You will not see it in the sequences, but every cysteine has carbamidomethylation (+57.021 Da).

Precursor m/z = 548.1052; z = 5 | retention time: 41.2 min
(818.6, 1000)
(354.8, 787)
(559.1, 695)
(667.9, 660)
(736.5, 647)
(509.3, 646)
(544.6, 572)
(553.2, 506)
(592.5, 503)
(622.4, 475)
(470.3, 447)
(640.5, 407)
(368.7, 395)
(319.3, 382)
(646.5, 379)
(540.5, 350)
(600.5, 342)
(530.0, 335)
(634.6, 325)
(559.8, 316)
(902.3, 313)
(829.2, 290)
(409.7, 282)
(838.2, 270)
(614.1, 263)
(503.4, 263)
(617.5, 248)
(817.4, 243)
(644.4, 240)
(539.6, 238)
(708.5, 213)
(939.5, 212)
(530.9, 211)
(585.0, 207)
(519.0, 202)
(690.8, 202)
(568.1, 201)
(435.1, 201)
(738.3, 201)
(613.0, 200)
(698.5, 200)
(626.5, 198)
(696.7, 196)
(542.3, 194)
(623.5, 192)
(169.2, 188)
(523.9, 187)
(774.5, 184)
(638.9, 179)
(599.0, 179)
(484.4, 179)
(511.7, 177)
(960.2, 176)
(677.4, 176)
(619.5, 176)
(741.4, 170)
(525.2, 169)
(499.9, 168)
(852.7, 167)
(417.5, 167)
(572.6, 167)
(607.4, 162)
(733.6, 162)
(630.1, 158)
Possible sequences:
- SKRPAPVPTATPRIDSPM(+15.99)PVIPHQK 0.98
Calculated monoisotopic mass: 2735.4905 Da; Error: -0.3 ppm; Bond coverage: 11 of 24; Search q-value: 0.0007; Source protein: LIM domain-binding protein 3 isoform X1 (LDB3, A0A6J0ULN4); Residues: 83-107; Species: Pogona vitticeps; Precursor neutral mass: 2735.490 Da; Residues the ladder does not order: S1-A5, T11-D15, P17-M18, P19-V20, P22-K25
Ion assignments:
(818.6, 1000) y7
(354.8, 787) ?
(559.1, 695) b16^3
(667.9, 660) y18^3
(736.5, 647) b7
(509.3, 646) y4
(544.6, 572) ?
(553.2, 506) ?
(592.5, 503) ?
(622.4, 475) y5
(470.3, 447) ?
(640.5, 407) b18^3
(368.7, 395) b7^2
(319.3, 382) b6^2
(646.5, 379) ?
(540.5, 350) b5
(600.5, 342) ?
(530.0, 335) b15^3
(634.6, 325) ?
(559.8, 316) ?
(902.3, 313) y16^2
(829.2, 290) ?
(409.7, 282) ?
(838.2, 270) b16^2
(614.1, 263) ?
(503.4, 263) b10^2
(617.5, 248) ?
(817.4, 243) ?
(644.4, 240) ?
(539.6, 238) ?
(708.5, 213) a7
(939.5, 212) ?
(530.9, 211) ?
(585.0, 207) ?
(519.0, 202) ?
(690.8, 202) ?
(568.1, 201) ?
(435.1, 201) ?
(738.3, 201) ?
(613.0, 200) ?
(698.5, 200) ?
(626.5, 198) ?
(696.7, 196) ?
(542.3, 194) ?
(623.5, 192) y5+i
(169.2, 188) ?
(523.9, 187) ?
(774.5, 184) ?
(638.9, 179) ?
(599.0, 179) ?
(484.4, 179) ?
(511.7, 177) ?
(960.2, 176) b18^2
(677.4, 176) ?
(619.5, 176) ?
(741.4, 170) ?
(525.2, 169) ?
(499.9, 168) ?
(852.7, 167) ?
(417.5, 167) b8^2
(572.6, 167) ?
(607.4, 162) ?
(733.6, 162) ?
(630.1, 158) ?

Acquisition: Species: Pogona vitticeps. The study profiles transcriptome and proteome changes across the hibernation season in a reptile, the central bearded dragon. Brain, heart and skeletal muscle were taken from three male animals per time point; proteomics compared late hibernation with 2 months post-arousal using label-free quantification. enzyme=trypsin. The mass spectrometer was Orbitrap Fusion Lumos. Fragment tolerance: 0.5 m/z.